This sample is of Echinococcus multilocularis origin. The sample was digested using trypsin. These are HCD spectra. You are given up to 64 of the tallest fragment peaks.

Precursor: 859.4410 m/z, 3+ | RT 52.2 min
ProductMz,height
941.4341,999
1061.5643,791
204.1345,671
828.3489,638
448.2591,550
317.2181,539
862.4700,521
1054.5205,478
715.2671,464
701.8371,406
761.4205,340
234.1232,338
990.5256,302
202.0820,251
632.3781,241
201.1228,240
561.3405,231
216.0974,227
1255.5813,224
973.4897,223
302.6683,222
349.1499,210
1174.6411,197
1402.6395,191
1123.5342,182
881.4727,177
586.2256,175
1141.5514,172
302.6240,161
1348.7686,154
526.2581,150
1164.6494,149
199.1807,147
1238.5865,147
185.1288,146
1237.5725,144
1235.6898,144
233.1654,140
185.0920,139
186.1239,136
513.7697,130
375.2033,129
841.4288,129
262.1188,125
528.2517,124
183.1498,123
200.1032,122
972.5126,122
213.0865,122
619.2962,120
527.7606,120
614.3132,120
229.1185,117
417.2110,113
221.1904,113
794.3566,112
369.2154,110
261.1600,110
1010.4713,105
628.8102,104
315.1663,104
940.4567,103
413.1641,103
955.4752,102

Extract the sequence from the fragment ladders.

Precursor (3+) at m/z 859.4410: neutral mass 2575.301 Da.

The y series goes from the C-terminus, and its starting value is water plus a proton (19.018):
y2 204.1345: +185.1167 = maybe G + K; order not shown
y3 317.2181: +113.0836 = L/I
y4 448.2591: +131.0410 = M
y5 561.3405: +113.0814 = L/I
y6 632.3781: +71.0376 = A
y7 761.4205: +129.0424 = E
y8 862.4700: +101.0495 = T
y9 990.5256: +128.0556 = Q
y10 1061.5643: +71.0387 = A
y11 1174.6411: +113.0768 = L/I
Taking the last y ion from MH+ leaves 1401.67 = a stretch that the mass alone does not identify

Stepping through the b ions from the N-terminus, beginning from a proton (1.007):
b? 586.2256: +585.2183 = a stretch that the mass alone does not identify
b? 715.2671: +129.0415 = E
b? 828.3489: +113.0818 = L/I
b? 941.4341: +113.0852 = L/I
b? 1054.5205: +113.0864 = L/I
b? 1141.5514: +87.0309 = S
b? 1255.5813: +114.0299 = N

From b 1255.5813, y 1174.6411 and the neutral mass: 147.09 = F

That gives <gap 585.2183>ELLLSNFLAQTEALML<gap 185.1167>; these steps do not settle the rest. Any L could be I.

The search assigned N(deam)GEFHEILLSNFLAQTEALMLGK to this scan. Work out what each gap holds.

N(deam)GEFH accounts for the 585.2183 gap (calc. 585.218).
GK accounts for the 185.1167 gap (calc. 185.116).
Calculated mass 2575.299 Da; observed 2575.301 Da.

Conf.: 95%
Interpreted peaks:
ion	m/z
b8	941.4341
y10	1061.5643
y2	204.1345
b7	828.3489
y4	448.2591
y3	317.2181
y8	862.4700
b9	1054.5205
b6	715.2671
b12++	701.8371
y7	761.4205
int. NF-CO	234.1232
y9	990.5256
int. SN	202.0820
y6	632.3781
int. LS	201.1228
y5	561.3405
b11	1255.5813
y9-NH3	973.4897
int. SNF	349.1499
y11	1174.6411
b10-H2O	1123.5342
b5	586.2256
b10	1141.5514
b11-H2O isotope	1238.5865
int. LA	185.1288
b11-H2O	1237.5725
int. FL-CO	233.1654
y2-H2O	186.1239
int. NFL	375.2033
int. NF	262.1188
int. AQ	200.1032
y9-H2O	972.5126
b11-H2O++	619.2962
b9++	527.7606
int. FL	261.1600
int. LSN	315.1663